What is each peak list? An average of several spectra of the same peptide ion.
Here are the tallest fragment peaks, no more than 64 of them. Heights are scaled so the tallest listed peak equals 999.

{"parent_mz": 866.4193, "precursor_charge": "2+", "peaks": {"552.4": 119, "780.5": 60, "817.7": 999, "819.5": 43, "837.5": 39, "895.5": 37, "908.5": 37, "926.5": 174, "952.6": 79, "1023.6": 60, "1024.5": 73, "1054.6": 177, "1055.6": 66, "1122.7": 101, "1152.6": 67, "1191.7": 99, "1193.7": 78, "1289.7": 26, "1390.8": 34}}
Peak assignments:
- y7, 780.5
- y8, 895.5
- y9, 1024.5
- y10, 1152.6
- y11, 1289.7
- b7, 837.5
- b8, 952.6
- b9, 1023.6
- b10, 1122.7
- b11, 1193.7
- y9-H3PO4, 926.5
- y10-H3PO4, 1054.6
- y11-H3PO4, 1191.7
- b7-H2O, 819.5
- b13-H3PO4, 1390.8
- a5, 552.4
- p-H3PO4^2, 817.7
- y10-H3PO4 isotope, 1055.6
Candidate peptides:
1. VITEHKEDAVAQS[+79.9663]PK [99%]
Calculated monoisotopic mass: 1730.8240 Da; Explained intensity: 98%; Bonds covered: 8 of 14; Stretches of unproven order: V1-E4, Q12-K15

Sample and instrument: Sample from Zea mays. The fragments were produced by HCD. Fragment m/z values are accurate only to about 0.5.